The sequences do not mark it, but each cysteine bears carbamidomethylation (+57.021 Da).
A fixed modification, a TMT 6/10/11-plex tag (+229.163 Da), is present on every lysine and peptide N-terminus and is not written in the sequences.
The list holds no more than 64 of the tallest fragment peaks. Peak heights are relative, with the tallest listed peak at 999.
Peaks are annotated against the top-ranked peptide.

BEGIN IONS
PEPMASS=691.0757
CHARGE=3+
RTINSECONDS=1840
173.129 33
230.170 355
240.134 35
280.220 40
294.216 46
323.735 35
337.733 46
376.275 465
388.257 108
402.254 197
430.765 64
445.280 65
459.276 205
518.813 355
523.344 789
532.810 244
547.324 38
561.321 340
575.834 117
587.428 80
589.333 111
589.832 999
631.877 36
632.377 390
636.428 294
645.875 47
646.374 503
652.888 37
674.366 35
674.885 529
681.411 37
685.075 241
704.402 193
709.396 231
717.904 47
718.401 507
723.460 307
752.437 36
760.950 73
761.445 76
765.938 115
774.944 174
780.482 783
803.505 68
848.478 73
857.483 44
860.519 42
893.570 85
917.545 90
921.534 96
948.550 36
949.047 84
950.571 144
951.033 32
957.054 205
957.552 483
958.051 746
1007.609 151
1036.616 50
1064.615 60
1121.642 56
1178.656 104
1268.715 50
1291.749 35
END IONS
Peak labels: 589.832 -> b8++; 523.344 -> y2; 780.482 -> y5; 674.885 -> b10++; 718.401 -> b11++; 646.374 -> b9++; 376.275 -> y1; 230.170 -> intact tag; 561.321 -> b7++; 723.460 -> y4; 636.428 -> y3; 532.810 -> b6++; 685.075 -> p-H2O+++; 709.396 -> b11-H2O++; 459.276 -> b5++; 402.254 -> b3++; 774.944 -> b12++; 1007.609 -> y8; 765.938 -> b12-H2O++; 1178.656 -> b8; 917.545 -> b5; 893.570 -> y6; 587.428 -> b1; 848.478 -> b13++; 803.505 -> b3; 430.765 -> b4++; 1064.615 -> b6; 1121.642 -> b7; 1036.616 -> a6; 1268.715 -> y11; 294.216 -> b1++; 337.733 -> b2++; 860.519 -> b4; 1291.749 -> b9
Proposed peptide: KSEGGFGGLGSLFK
Probability correct: 99%
Formula: C87[13C]12H158N19[15N]3O25 | Precursor mass error: -1.4 ppm | Share of listed intensity explained: 69% | Backbone bonds with an ion: 13 of 13 | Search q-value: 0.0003 | Neutral mass: 2070.205 Da | Order taken from the database: none

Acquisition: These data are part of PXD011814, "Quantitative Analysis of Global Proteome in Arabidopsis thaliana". Biological source: Arabidopsis thaliana. Experimental condition: material: seedling. Protein digestion was performed with trypsin. Spectra were acquired by HCD fragmentation; the instrument was Q Exactive.